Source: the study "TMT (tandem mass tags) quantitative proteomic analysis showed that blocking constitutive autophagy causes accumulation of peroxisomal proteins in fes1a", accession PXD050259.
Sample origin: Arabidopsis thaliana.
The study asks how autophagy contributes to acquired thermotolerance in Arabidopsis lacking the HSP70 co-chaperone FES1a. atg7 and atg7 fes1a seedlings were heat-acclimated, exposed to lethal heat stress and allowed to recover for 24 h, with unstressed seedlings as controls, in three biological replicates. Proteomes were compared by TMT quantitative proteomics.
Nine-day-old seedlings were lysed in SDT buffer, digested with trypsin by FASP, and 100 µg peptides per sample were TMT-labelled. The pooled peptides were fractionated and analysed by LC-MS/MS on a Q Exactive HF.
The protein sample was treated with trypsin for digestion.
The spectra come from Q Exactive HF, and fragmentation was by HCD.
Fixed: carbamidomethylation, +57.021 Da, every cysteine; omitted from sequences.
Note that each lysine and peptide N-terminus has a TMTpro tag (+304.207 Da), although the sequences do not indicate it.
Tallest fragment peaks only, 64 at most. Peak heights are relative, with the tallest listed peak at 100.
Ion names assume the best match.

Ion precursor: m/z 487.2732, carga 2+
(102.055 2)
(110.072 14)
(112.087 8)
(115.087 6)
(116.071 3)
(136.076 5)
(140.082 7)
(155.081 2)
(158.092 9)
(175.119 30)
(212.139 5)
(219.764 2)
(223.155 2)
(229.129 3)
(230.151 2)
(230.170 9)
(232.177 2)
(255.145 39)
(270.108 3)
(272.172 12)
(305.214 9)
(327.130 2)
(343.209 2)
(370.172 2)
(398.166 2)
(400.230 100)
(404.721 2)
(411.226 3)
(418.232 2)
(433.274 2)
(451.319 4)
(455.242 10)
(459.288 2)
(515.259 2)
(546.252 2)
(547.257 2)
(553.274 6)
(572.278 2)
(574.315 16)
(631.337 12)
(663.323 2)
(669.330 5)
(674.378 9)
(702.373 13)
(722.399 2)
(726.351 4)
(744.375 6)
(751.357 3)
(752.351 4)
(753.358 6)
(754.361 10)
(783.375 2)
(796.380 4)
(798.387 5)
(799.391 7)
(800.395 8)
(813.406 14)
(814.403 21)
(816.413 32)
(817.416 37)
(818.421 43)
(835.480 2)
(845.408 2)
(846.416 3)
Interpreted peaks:
y1 +R	175.12
y2 +P	272.17
y3 +A	343.21
y4 +G	400.23
y5 +D	515.26
y6 +G	572.28
b2 +PG	459.29
b3 +D	574.32
b4 +G	631.34
b5 +A	702.37
y1-NH3	158.09
y2-NH3	255.15
a5	674.38
imm. R-NH3	112.09
whole tag	305.21
Top hit: PGDGAPR [very strong, 99%]
Elemental formula: C35[13C]7H69N11[15N]2O13
Error: +0.5 ppm
Bond coverage: 6 of 6
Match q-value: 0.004
Precursor neutral mass: 972.532 Da
Stretches of unproven order: none